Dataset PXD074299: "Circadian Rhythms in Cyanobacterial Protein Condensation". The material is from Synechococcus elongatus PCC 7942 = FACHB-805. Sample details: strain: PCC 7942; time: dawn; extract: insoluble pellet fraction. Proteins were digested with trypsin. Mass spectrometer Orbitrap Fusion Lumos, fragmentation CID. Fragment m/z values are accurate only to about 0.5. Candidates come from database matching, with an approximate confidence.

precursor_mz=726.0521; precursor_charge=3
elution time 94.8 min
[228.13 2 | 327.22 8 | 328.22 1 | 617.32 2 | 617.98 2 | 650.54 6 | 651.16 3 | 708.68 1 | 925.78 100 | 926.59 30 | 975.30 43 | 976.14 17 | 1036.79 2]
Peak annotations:
228.13 b(2)+
327.22 b(3)+
650.54 y(17)+++
925.78 y(16)++
975.30 y(17)++
Possible sequences:
* NIVPAYSLEDFVASLERPR (0.60)
* none of these (0.40)